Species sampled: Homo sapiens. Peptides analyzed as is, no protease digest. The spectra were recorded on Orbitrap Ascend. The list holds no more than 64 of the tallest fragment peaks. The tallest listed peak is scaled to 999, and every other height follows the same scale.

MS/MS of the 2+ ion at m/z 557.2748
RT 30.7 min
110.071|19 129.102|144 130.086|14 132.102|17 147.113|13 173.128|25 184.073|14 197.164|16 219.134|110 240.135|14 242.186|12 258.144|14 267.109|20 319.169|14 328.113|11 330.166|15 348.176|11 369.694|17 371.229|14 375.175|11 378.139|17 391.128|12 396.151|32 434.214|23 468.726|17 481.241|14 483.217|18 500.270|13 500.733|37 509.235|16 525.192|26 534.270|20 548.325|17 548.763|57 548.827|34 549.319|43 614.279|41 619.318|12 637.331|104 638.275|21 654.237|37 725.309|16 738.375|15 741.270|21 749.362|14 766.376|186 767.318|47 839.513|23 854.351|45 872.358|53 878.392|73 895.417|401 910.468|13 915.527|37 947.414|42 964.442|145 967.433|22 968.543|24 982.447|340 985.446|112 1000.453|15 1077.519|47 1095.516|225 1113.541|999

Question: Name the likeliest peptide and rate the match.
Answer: KLEEHEESL
Probability: 99%

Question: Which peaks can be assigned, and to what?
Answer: 110.071 = immonium H, 132.102 = y1, 219.134 = y2, 242.186 = b2, 267.109 = internal EH, 319.169 = b5++, 330.166 = y3-H2O, 348.176 = y3, 371.229 = b3, 375.175 = b6-NH3++, 378.139 = internal EEH-H2O, 396.151 = internal EEH, 483.217 = b8-NH3++, 500.270 = b4, 509.235 = internal LEEH, 525.192 = internal EEHE, 548.763 = parent-NH3++, 614.279 = y5, 619.318 = b5-H2O, 637.331 = b5, 725.309 = y6-H2O, 738.375 = a6, 766.376 = b6, 854.351 = y7-H2O, 872.358 = y7, 878.392 = b7-NH3, 895.417 = b7, 964.442 = b8-H2O, 967.433 = y8-H2O, 982.447 = b8, 985.446 = y8, 1113.541 = parent

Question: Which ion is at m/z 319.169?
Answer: The peak at m/z 319.169 is the ion b5++, which here means the first 5 residues (KLEEH), charge 2+.